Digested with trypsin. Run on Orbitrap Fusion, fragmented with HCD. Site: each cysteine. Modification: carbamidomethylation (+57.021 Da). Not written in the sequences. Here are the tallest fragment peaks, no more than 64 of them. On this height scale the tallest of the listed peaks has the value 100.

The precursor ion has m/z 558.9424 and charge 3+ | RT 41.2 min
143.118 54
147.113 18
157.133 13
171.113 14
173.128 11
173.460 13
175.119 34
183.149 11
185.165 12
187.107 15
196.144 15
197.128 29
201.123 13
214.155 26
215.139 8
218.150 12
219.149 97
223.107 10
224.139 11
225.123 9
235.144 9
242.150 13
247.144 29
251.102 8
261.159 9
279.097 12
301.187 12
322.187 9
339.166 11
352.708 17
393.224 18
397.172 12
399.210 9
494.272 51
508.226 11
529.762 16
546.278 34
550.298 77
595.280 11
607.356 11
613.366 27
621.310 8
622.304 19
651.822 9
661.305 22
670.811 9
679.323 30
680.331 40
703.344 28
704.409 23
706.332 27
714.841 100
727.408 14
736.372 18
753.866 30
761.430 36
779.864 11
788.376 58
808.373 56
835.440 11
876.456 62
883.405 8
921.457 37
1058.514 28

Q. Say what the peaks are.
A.
m/z 175.119: y1
m/z 219.149: a2
m/z 247.144: b2
m/z 261.159: internal-LF
m/z 399.210: y3
m/z 529.762: y8²⁺
m/z 546.278: y4
m/z 622.304: y10²⁺
m/z 661.305: y5
m/z 670.811: y11-NH3²⁺
m/z 679.323: y11²⁺
m/z 706.332: y12-NH3²⁺
m/z 714.841: y12²⁺
m/z 779.864: y13-NH3²⁺
m/z 788.376: y13²⁺
m/z 808.373: y6
m/z 921.457: y7
m/z 1058.514: y8

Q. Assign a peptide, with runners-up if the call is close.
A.
- VFANGQHLFDFSHR (almost certain)

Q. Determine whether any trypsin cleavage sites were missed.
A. No site was missed.

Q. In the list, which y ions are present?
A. y1, y3, y4, y5, y6, y7, y8, y10, y11, y12 and y13.